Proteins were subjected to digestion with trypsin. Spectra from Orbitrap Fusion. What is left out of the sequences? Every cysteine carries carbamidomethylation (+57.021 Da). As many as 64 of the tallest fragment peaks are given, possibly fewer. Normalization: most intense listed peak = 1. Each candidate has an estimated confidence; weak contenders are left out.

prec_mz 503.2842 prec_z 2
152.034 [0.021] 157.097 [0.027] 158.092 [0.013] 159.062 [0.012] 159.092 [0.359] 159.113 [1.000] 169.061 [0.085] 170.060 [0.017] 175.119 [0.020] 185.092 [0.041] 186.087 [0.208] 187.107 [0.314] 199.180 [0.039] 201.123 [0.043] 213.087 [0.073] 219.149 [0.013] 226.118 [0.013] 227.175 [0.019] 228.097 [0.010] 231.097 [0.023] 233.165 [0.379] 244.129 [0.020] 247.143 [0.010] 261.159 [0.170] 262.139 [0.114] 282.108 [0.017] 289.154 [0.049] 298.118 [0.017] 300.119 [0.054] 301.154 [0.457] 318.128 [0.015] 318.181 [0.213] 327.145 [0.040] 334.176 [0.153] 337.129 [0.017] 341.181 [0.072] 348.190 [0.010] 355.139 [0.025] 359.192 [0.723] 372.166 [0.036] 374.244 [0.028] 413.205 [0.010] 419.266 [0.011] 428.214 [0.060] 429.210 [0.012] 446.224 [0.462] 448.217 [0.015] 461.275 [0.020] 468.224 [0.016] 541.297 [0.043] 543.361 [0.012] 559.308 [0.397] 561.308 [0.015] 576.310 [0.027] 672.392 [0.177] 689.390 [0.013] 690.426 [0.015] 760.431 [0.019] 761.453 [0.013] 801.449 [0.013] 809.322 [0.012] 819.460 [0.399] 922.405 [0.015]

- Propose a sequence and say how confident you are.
  1) SVFIISPDK, probability 99%

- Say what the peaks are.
  262.14 y2 +DK, 359.19 y3 +P, 446.22 y4 +S, 559.31 y5 +I, 672.39 y6 +I, 819.46 y7 +F, 187.11 b2 +SV, 334.18 b3 +F, 244.13 y2-H2O, 341.18 y3-H2O, 428.21 y4-H2O, 541.30 y5-H2O, 801.45 y7-H2O, 159.11 a2, 157.10 internal SP-CO, 185.09 internal SP, 199.18 internal II-CO, 201.12 internal IS, 213.09 internal PD, 219.15 internal VF-CO, 227.18 internal II, 233.17 internal FI-CO, 247.14 internal VF, 261.16 internal FI, 282.11 internal SPD-H2O, 300.12 internal SPD, 374.24 internal FII, 413.21 internal ISPD, 461.28 internal FIIS

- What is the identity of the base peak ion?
  The peak at m/z 159.113 comes from a2, that is, the first 2 residues (SV), charge 1+, minus CO.

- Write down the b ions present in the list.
  b2 and b3.

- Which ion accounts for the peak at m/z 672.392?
  Identity of m/z 672.392: y6 - the last 6 residues (IISPDK), charge 1+.

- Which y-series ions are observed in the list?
  y2, y3, y4, y5, y6 and y7.